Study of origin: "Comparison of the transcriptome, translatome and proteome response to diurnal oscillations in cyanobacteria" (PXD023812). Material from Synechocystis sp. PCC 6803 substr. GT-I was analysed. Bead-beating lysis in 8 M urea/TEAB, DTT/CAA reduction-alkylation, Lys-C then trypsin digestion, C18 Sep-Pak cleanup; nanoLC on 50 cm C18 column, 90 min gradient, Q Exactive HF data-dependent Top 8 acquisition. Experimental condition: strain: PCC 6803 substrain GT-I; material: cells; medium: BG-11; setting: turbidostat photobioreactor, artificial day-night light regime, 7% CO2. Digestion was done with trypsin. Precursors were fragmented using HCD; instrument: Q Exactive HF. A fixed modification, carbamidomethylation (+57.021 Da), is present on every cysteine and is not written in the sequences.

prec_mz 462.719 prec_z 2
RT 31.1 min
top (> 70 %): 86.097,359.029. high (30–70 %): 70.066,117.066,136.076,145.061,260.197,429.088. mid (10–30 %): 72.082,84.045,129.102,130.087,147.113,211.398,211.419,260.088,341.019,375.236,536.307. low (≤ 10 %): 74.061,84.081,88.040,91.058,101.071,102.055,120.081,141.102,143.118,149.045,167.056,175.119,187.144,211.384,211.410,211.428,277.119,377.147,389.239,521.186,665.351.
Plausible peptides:
#1 SGDEFEIK	firm
Mods: none
Calculated mass: 923.4236 Da
Backbone bonds with an ion: 6 of 7
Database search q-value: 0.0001
Protein: Sll0359 protein (sll0359, P74426)
Peaks accounted for: E-H2O immonium 84.045, K-NH3 immonium 84.081, L/I immonium 86.097, D immonium 88.040, E immonium 102.055, a2 117.066, F immonium 120.081, y1-H2O 129.102, y1-NH3 130.087, b2 145.061, y1 147.113, b3 260.088, y2 260.197, int EF 277.119, y3 389.239, int DEFE 521.186, y4 536.307, y5 665.351